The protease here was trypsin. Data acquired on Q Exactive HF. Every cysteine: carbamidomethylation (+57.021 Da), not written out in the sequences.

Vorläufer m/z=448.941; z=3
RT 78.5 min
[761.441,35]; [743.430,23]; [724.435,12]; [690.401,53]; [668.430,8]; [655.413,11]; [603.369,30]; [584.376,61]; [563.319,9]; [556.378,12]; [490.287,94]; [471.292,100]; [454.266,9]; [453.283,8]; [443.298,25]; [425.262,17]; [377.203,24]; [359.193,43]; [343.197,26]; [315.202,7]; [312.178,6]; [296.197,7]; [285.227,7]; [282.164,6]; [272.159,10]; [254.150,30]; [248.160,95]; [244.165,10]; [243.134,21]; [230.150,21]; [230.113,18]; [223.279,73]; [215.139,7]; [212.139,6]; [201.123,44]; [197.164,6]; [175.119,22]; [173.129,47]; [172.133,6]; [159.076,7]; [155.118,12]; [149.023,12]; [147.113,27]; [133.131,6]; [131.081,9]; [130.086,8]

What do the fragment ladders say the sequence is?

Precursor (3+) at m/z 448.941: neutral mass 1343.801 Da.

Series: y; read from: C-terminus; start: water plus a proton (19.018):
y1 147.113: +128.095 = K
y2 248.160: +101.047 = T
y3 377.203: +129.043 = E
y4 490.287: +113.084 = L/I
y5 603.369: +113.082 = L/I
y6 690.401: +87.032 = S
y7 761.441: +71.040 = A
The last y ion falls 583.37 short of MH+, which corresponds to an unresolved gap

The b series is read from the N-terminus and starts from a proton (1.007):
b 471.292: +470.285 = an unresolved gap
b 584.376: +113.084 = L/I
b 655.413: +71.037 = A

Reading, N- to C-terminus: <470.285>LASLLETK (unresolved stretches are given as masses). Each L may be isoleucine.

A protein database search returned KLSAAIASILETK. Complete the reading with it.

KLSAA accounts for the 470.285 gap (calc. 470.285).
Whole peptide: calculated 1343.802 Da, measured 1343.801.

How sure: near certain, 99%
Peak assignments: [(471.29, "b5"), (248.16, "y2"), (490.29, "y4"), (584.38, "b6"), (690.40, "y6"), (173.13, "int. LS-CO"), (201.12, "int. LS"), (359.19, "y3-H2O"), (761.44, "y7"), (603.37, "y5"), (254.15, "int. LSA-H2O"), (147.11, "y1"), (343.20, "int. LSAA"), (443.30, "a5"), (377.20, "y3"), (743.43, "y7-H2O"), (230.15, "y2-H2O"), (243.13, "int. LE"), (230.11, "int. SAA"), (556.38, "a6"), (724.44, "b8-H2O"), (655.41, "b7"), (272.16, "int. LSA"), (131.08, "int. SA-CO"), (454.27, "b5-NH3"), (453.28, "b5-H2O"), (130.09, "y1-NH3"), (215.14, "int. LE-CO"), (159.08, "int. SA")]